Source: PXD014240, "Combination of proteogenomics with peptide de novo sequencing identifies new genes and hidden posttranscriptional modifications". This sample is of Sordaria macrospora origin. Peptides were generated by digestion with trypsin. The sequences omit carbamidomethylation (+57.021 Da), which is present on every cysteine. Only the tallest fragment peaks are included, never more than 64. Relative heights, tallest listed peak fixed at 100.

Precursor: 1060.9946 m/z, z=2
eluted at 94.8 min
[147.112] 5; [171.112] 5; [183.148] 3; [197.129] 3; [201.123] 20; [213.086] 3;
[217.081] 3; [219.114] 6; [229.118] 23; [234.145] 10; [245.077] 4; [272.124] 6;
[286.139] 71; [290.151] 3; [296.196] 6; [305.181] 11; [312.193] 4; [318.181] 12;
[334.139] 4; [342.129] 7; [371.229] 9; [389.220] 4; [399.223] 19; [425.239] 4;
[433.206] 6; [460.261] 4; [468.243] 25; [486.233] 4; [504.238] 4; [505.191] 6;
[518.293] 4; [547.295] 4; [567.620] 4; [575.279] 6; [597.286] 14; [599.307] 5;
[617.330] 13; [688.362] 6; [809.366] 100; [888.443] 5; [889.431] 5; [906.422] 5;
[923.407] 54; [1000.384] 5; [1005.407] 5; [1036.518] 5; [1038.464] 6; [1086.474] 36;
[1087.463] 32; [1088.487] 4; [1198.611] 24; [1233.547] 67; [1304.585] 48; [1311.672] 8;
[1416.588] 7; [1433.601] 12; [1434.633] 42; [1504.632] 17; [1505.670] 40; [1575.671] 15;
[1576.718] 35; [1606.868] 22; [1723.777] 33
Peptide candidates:
* DIGLFAAEAFYNPDEYASK - near certain
PTMs: none; Calculated mass: 2119.9739 Da; Precursor mass error: +0.4 ppm; Share of listed intensity explained: 66%; Bonds covered: 16 of 18; Protein: NmrA-like domain-containing protein (SMACR_05656, A0A8S8ZG92); Precursor neutral mass: 2119.975 Da
Ion assignments:
[147.112] 5 [y1]; [171.112] 5 [int IG]; [183.148] 3 [?]; [197.129] 3 [?]; [201.123] 20 [a2]; [213.086] 3 [int PD];
[217.081] 3 [int DE-CO]; [219.114] 6 [int FA]; [229.118] 23 [b2]; [234.145] 10 [y2]; [245.077] 4 [int DE]; [272.124] 6 [int AAE];
[286.139] 71 [b3]; [290.151] 3 [int FAA]; [296.196] 6 [?]; [305.181] 11 [y3]; [312.193] 4 [?]; [318.181] 12 [int GLF];
[334.139] 4 [?]; [342.129] 7 [int PDE]; [371.229] 9 [a4]; [389.220] 4 [int GLFA]; [399.223] 19 [b4]; [425.239] 4 [?];
[433.206] 6 [?]; [460.261] 4 [?]; [468.243] 25 [y4]; [486.233] 4 [?]; [504.238] 4 [?]; [505.191] 6 [int PDEY];
[518.293] 4 [?]; [547.295] 4 [?]; [567.620] 4 [?]; [575.279] 6 [?]; [597.286] 14 [y5]; [599.307] 5 [b6-H2O];
[617.330] 13 [b6]; [688.362] 6 [b7]; [809.366] 100 [y7]; [888.443] 5 [b9]; [889.431] 5 [?]; [906.422] 5 [?];
[923.407] 54 [y8]; [1000.384] 5 [?]; [1005.407] 5 [?]; [1036.518] 5 [?]; [1038.464] 6 [?]; [1086.474] 36 [y9];
[1087.463] 32 [?]; [1088.487] 4 [?]; [1198.611] 24 [?]; [1233.547] 67 [y10]; [1304.585] 48 [y11]; [1311.672] 8 [?];
[1416.588] 7 [y12-NH3]; [1433.601] 12 [y12]; [1434.633] 42 [?]; [1504.632] 17 [y13]; [1505.670] 40 [?]; [1575.671] 15 [y14];
[1576.718] 35 [?]; [1606.868] 22 [?]; [1723.777] 33 [?]